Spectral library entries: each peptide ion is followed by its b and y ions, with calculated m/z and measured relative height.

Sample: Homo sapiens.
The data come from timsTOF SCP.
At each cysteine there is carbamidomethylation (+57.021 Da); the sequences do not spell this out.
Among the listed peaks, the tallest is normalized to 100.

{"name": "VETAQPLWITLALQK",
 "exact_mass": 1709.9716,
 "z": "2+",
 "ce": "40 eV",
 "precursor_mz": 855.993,
 "peaks": [[229.118, 65, "b2"], [275.171, 44, "y2"], [330.166, 53, "b3"], [388.255, 54, "y3"], [401.203, 100, "b4"], [459.293, 40, "y4"], [529.262, 90, "b5"], [572.377, 49, "y5"], [626.314, 33, "b6"], [673.424, 46, "y6"], [739.398, 32, "b7"], [786.508, 68, "y7"], [925.478, 53, "b8"], [972.588, 44, "y8"], [1038.562, 20, "b9"], [1085.672, 24, "y9"], [1139.609, 34, "b10"], [1182.724, 59, "y10"], [1252.694, 21, "b11"], [1310.783, 13, "y11"], [1381.820, 27, "y12"]]}

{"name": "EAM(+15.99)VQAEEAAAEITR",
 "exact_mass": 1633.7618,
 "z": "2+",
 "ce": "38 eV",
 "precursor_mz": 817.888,
 "peaks": [[276.167, 39, "y2"], [348.122, 81, "b3"], [389.251, 31, "y3"], [447.191, 51, "b4"], [518.293, 26, "y4"], [575.249, 48, "b5"], [589.330, 29, "y5"], [646.286, 66, "b6"], [660.367, 100, "y6"], [731.405, 32, "y7"], [775.329, 43, "b7"], [860.447, 38, "y8"], [975.409, 29, "b9"], [989.490, 41, "y9"], [1046.446, 34, "b10"], [1060.527, 44, "y10"], [1117.483, 20, "b11"], [1188.585, 39, "y11"], [1287.654, 52, "y12"]]}

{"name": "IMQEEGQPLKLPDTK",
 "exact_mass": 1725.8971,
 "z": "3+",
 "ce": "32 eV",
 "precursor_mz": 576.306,
 "peaks": [[248.160, 86, "y2"], [363.187, 24, "y3"], [373.190, 20, "b3"], [456.282, 100, "y8^2"], [460.240, 94, "y4"], [502.233, 40, "b4"], [548.822, 38, "y10^2"], [573.324, 63, "y5"], [577.797, 34, "b10^2"], [613.343, 44, "y11^2"], [631.276, 17, "b5"], [634.339, 43, "b11^2"], [677.864, 52, "y12^2"], [701.419, 49, "y6"], [741.894, 33, "y13^2"], [807.414, 29, "y14^2"], [814.503, 23, "y7"], [911.556, 63, "y8"], [913.408, 26, "b8"], [1096.636, 11, "y10"], [1154.587, 30, "b10"], [1225.679, 17, "y11"], [1354.721, 20, "y12"]]}

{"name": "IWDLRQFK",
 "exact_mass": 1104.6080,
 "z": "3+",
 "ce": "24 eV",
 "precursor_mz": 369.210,
 "peaks": [[346.216, 88, "y5^2"], [403.730, 100, "y6^2"], [496.769, 70, "y7^2"], [578.341, 44, "y4"], [691.425, 57, "y5"], [806.452, 89, "y6"]]}

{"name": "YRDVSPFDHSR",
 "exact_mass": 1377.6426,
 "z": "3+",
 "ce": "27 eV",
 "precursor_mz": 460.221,
 "peaks": [[262.151, 41, "y2"], [379.683, 100, "y6^2"], [399.210, 37, "y3"], [435.199, 48, "b3"], [514.237, 56, "y4"], [534.267, 35, "b4"], [559.257, 11, "b9^2"], [621.299, 93, "b5"], [661.305, 54, "y5"], [758.358, 24, "y6"], [845.390, 26, "y7"], [865.420, 40, "b7"], [980.447, 45, "b8"]]}

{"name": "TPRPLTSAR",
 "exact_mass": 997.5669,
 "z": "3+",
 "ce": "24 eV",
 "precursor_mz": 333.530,
 "peaks": [[322.690, 100, "y6^2"], [333.188, 86, "y3"], [355.209, 59, "b3"], [400.741, 74, "y7^2"], [434.236, 81, "y4"], [449.267, 77, "y8^2"], [452.262, 61, "b4"], [547.320, 67, "y5"], [644.373, 55, "y6"]]}